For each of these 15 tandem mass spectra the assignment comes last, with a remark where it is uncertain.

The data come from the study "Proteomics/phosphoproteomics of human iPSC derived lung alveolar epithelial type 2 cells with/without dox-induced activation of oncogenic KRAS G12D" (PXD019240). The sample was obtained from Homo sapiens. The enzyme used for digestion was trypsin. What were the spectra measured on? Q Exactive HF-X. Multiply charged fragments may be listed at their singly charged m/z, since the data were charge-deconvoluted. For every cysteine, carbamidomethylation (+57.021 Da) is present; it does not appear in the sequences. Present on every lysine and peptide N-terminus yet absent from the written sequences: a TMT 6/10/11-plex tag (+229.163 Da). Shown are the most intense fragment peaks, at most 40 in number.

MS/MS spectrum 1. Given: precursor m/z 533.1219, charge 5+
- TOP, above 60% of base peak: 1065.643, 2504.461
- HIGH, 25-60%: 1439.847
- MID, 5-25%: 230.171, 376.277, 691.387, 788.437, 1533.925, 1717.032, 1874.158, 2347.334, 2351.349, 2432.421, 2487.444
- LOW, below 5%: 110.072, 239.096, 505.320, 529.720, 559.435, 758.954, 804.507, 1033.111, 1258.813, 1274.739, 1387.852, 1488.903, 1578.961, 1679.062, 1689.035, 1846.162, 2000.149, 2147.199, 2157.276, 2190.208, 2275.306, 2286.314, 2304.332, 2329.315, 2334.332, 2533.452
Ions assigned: 376.277 = y1+ | 505.320 = y2+ | 691.387 = y4+ | 788.437 = y5+ | 1274.739 = y7+ | 1258.813 = b5+ | 1387.852 = b6+ | 758.954 = b7++ | 1874.158 = b8+ | 2157.276 = b11+ | 2286.314 = b12+ | 2000.149 = y11-H2O+ | 559.435 = a1+ | 1846.162 = a8+ | 529.720 = prec-NH3^5 | 230.171 = tag ion
Proposed peptide: KGKQEEEKPGEEK
Confidence: 0.90

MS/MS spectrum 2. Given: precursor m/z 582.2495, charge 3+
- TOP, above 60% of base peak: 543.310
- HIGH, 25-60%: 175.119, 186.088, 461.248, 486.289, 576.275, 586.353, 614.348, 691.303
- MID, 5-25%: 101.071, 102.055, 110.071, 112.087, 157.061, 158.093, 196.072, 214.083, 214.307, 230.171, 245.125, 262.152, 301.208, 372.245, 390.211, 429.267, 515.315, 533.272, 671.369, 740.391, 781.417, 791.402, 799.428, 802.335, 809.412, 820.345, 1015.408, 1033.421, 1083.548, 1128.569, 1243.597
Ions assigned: 175.119 = y1+ | 262.152 = y2+ | 390.211 = y3+ | 461.248 = y4+ | 576.275 = y5+ | 691.303 = y6+ | 820.345 = y7+ | 301.208 = b1+ | 372.245 = b2+ | 429.267 = b3+ | 486.289 = b4+ | 543.310 = b5+ | 614.348 = b6+ | 671.369 = b7+ | 158.093 = y1-NH3+ | 245.125 = y2-NH3+ | 802.335 = y7-H2O+ | 1033.421 = y10-H3PO4+ | 740.391 = b8-H2O+ | 515.315 = a5+ | 586.353 = a6+ | 186.088 = internal-AGG | 101.071 = Imm-Q | 102.055 = Imm-E | 112.087 = Imm-R-NH3 | 230.171 = tag ion
Proposed peptide: AAGGGAGSS[Phospho]EDDAQSR
Confidence: 0.60
Lower-ranked matches: AAGGGAGS[Phospho]SEDDAQSR [0.40]
Too few site-determining ions to place the modification firmly.

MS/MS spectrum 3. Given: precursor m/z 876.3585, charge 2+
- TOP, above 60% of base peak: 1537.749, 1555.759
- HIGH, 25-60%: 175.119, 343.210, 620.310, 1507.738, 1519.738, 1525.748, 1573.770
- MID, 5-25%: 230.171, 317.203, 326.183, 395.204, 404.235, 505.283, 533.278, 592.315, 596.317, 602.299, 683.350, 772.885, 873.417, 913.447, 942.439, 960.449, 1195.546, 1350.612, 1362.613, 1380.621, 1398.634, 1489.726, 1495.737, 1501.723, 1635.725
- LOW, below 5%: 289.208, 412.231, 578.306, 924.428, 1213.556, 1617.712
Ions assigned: 175.119 = y1+ | 343.210 = y3+ | 317.203 = b1+ | 404.235 = b2+ | 533.278 = b3+ | 620.310 = b4+ | 326.183 = y3-NH3+ | 412.231 = y4-H3PO4+ | 596.317 = y6-H3PO4+ | 683.350 = y7-H3PO4+ | 602.299 = b4-H2O+ | 873.417 = b7-H3PO4+ | 960.449 = b8-H3PO4+ | 289.208 = a1+ | 505.283 = a3+ | 592.315 = a4+ | 230.171 = tag ion
Proposed peptide: SSESPSS[Phospho]SPSS[Phospho]PAR
Confidence: 0.50
Lower-ranked matches: SSESPS[Phospho]SSPSS[Phospho]PAR [0.35]; SSESPSSS[Phospho]PSS[Phospho]PAR [0.05]
Too few site-determining ions to place the modification firmly.

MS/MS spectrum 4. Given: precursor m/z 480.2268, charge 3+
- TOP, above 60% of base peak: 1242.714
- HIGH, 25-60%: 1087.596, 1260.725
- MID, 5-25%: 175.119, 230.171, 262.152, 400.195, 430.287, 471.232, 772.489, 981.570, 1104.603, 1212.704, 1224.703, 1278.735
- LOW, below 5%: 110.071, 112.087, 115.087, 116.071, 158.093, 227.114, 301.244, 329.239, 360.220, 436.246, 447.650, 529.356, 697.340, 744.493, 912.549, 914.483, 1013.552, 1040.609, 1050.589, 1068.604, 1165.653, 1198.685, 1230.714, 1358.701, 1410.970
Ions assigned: 175.119 = y1+ | 262.152 = y2+ | 329.239 = b1+ | 430.287 = b2+ | 529.356 = b3+ | 772.489 = b5+ | 158.093 = y1-NH3+ | 912.549 = b7-H3PO4+ | 301.244 = a1+ | 744.493 = a5+ | 112.087 = Imm-R-NH3 | 230.171 = tag ion
Proposed peptide: VTVSRAS[Phospho]S[Phospho]SR
Confidence: 0.80

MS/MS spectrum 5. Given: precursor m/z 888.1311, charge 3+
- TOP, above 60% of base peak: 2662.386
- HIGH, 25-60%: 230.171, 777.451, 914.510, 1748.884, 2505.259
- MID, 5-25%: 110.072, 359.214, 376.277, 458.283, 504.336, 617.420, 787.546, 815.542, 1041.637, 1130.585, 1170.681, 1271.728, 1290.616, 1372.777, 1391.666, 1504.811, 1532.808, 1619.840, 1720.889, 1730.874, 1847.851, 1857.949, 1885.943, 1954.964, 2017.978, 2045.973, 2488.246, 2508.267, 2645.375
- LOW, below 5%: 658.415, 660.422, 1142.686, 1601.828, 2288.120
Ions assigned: 376.277 = y1+ | 504.336 = y2+ | 617.420 = y3+ | 777.451 = y4+ | 914.510 = y5+ | 1130.585 = y7+ | 1290.616 = y8+ | 1391.666 = y9+ | 1847.851 = y13+ | 359.214 = b1+ | 458.283 = b2+ | 815.542 = b3+ | 1041.637 = b5+ | 1170.681 = b6+ | 1271.728 = b7+ | 1372.777 = b8+ | 1532.808 = b9+ | 1619.840 = b10+ | 1748.884 = b11+ | 1885.943 = b12+ | 2045.973 = b13+ | 1601.828 = b10-H2O+ | 1730.874 = b11-H2O+ | 787.546 = a3+ | 1142.686 = a6+ | 1504.811 = a9+ | 1720.889 = a11+ | 1857.949 = a12+ | 2017.978 = a13+ | 2662.386 = prec+ | 110.072 = Imm-H | 230.171 = tag ion
Proposed peptide: EVKPEETTCSEHCLQK
Confidence: 0.99

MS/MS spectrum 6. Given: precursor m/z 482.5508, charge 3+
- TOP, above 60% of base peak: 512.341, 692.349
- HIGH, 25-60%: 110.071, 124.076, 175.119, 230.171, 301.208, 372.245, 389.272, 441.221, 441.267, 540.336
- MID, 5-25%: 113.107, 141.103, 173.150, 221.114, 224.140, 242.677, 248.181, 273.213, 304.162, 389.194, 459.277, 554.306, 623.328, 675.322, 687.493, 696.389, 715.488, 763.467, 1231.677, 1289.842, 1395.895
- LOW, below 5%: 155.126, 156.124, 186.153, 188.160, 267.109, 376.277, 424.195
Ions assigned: 175.119 = y1+ | 304.162 = y2+ | 441.221 = y3+ | 221.114 = y3++ | 554.306 = y4+ | 301.208 = b1+ | 372.245 = b2+ | 459.277 = b3+ | 424.195 = y3-NH3+ | 623.328 = y5-H3PO4+ | 441.267 = b3-H2O+ | 540.336 = b4-H2O+ | 273.213 = a1+ | 110.071 = Imm-H | 230.171 = tag ion
Proposed peptide: AASVS[Phospho]S[Phospho]LHER
Confidence: 0.70
Lower-ranked matches: AAS[Phospho]VSS[Phospho]LHER [0.25]
Too few site-determining ions to place the modification firmly.

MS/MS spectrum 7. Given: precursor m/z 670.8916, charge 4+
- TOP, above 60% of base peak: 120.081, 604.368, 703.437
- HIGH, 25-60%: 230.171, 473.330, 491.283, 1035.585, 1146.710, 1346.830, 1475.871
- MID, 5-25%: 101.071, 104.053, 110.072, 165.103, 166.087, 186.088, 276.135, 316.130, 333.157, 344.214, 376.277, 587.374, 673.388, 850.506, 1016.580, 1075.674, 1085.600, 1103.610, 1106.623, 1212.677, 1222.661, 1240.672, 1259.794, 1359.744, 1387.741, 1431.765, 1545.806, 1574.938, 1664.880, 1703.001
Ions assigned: 376.277 = y1+ | 473.330 = y2+ | 587.374 = y3+ | 1075.674 = y5+ | 1146.710 = y6+ | 1259.794 = y7+ | 1346.830 = y8+ | 1475.871 = y9+ | 1574.938 = y10+ | 1703.001 = y12+ | 344.214 = b1+ | 491.283 = b2+ | 604.368 = b3+ | 703.437 = b4+ | 850.506 = b5+ | 1035.585 = b7+ | 1106.623 = b8+ | 186.088 = internal-QG | 276.135 = internal-FQ | 333.157 = internal-FQG | 101.071 = Imm-Q | 104.053 = Imm-M | 120.081 = Imm-F | 230.171 = tag ion
Proposed peptide: NFLVFQGAVESIAMKNPK
Confidence: 0.99

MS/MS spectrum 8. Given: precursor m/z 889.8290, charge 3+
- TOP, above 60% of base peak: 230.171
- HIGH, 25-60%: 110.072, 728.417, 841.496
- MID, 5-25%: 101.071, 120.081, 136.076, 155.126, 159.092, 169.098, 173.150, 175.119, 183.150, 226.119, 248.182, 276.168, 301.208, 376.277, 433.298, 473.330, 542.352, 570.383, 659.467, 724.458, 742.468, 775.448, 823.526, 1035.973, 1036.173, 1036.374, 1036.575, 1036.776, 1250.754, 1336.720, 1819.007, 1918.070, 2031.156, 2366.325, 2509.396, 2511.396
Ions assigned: nothing assigned
Proposed peptide: no confident match

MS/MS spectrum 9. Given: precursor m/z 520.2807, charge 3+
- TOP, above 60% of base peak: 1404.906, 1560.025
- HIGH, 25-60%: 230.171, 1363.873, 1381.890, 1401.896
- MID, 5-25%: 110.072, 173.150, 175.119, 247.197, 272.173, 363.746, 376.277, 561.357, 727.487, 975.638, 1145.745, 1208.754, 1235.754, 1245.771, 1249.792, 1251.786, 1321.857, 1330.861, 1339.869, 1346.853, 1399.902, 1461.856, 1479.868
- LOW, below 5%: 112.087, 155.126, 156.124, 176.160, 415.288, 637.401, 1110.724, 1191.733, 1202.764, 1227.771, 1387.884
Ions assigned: 175.119 = y1+ | 272.173 = y2+ | 363.746 = y4++ | 112.087 = Imm-R-NH3 | 230.171 = tag ion
Proposed peptide: RS[Phospho]LS[Phospho]PKPR
Confidence: 0.35

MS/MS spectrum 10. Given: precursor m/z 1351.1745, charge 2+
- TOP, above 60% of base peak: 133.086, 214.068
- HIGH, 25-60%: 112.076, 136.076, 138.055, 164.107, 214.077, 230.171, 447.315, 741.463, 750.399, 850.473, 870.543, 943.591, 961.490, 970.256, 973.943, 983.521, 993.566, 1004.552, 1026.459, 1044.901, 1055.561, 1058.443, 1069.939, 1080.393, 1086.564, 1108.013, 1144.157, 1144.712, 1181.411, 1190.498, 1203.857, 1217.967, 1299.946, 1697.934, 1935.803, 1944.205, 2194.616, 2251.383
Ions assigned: nothing assigned
Proposed peptide: unidentified

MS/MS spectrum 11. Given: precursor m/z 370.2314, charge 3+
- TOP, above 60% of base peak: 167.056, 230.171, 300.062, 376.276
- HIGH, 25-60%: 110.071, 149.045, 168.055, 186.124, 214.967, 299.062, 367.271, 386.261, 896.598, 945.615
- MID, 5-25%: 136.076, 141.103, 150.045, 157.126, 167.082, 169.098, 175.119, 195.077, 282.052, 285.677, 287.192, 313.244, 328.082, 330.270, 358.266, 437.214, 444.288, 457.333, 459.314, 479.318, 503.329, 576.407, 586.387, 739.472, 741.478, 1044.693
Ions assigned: nothing assigned
Proposed peptide: no reliable match

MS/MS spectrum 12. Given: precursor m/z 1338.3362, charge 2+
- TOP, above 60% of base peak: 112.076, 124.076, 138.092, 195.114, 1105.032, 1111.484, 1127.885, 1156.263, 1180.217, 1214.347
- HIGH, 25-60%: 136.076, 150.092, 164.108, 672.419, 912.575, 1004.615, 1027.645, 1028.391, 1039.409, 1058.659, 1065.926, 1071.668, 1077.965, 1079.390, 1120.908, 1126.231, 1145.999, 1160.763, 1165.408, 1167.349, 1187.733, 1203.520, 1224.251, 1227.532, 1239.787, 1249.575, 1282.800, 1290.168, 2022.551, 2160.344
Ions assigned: nothing assigned
Proposed peptide: unassigned

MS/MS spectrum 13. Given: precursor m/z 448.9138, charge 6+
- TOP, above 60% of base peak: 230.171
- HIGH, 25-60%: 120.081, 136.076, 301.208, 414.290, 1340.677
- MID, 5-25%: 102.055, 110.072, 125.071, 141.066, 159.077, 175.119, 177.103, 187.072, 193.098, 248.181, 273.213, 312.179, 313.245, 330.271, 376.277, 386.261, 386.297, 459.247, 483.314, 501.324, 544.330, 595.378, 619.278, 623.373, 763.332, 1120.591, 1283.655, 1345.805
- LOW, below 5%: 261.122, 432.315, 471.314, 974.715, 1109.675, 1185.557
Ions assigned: 175.119 = y1+ | 312.179 = y2+ | 301.208 = b1+ | 414.290 = b2+ | 1345.805 = b8-NH3+ | 273.213 = a1+ | 386.297 = a2+ | 102.055 = Imm-E | 110.072 = Imm-H | 120.081 = Imm-F | 136.076 = Imm-Y | 230.171 = tag ion
Proposed peptide: ALYTKMVPAAVSHSEFWHR
Confidence: 0.45

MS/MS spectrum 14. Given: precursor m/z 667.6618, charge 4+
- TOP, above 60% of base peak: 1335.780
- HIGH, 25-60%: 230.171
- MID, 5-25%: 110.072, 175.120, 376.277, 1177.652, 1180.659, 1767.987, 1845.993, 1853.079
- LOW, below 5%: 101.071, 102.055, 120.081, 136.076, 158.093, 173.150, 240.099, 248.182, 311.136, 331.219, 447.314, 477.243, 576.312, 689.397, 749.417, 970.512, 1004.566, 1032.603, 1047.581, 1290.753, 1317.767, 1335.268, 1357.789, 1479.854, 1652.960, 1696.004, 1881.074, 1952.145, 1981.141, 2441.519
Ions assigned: nothing assigned
Proposed peptide: no reliable match

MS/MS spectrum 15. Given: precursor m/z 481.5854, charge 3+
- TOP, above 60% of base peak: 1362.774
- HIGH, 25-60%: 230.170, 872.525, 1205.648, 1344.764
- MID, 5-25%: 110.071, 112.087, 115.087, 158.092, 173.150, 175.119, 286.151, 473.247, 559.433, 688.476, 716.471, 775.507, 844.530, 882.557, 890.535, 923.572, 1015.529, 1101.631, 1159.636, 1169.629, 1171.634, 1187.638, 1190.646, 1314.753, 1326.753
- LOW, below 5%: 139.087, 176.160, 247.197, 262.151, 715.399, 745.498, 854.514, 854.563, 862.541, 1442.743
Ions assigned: 175.119 = y1+ | 262.151 = y2+ | 473.247 = y4+ | 716.471 = b2+ | 158.092 = y1-NH3+ | 872.525 = b4-H3PO4+ | 559.433 = a1+ | 688.476 = a2+ | 775.507 = a3+ | 1442.743 = prec+ | 112.087 = Imm-R-NH3 | 230.170 = tag ion
Proposed peptide: KESS[Phospho]PNSR
Confidence: 0.65
Lower-ranked matches: KES[Phospho]SPNSR [0.10]
Too few site-determining ions to place the modification firmly.